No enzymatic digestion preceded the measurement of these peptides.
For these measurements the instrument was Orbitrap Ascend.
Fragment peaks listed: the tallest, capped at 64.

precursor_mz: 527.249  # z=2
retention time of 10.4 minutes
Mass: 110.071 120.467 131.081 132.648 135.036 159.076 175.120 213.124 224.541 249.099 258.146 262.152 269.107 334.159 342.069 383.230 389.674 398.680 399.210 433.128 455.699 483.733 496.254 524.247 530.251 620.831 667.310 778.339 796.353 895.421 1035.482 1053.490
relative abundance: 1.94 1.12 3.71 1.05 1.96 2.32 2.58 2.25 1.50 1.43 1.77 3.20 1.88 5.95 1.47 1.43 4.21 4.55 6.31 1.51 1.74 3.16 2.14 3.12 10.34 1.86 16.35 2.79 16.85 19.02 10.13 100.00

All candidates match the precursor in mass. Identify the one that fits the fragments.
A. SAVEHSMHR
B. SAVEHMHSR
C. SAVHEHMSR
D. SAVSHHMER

B. Count of matched b and y ions: 11 for A, 13 for B, 10 for C and 7 for D.

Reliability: 0.99
Interpreted peaks:
175.120: y1
262.152: y2
399.210: y3
530.251: y4
667.310: y5
334.159: y5 2+
796.353: y6
398.680: y6 2+
895.421: y7
483.733: y8 2+
159.076: b2
258.146: b3
524.247: b5
778.339: y6-H2O
389.674: y6-H2O 2+
131.081: a2
496.254: a5
1053.490: prec
269.107: int HM
110.071: immonium H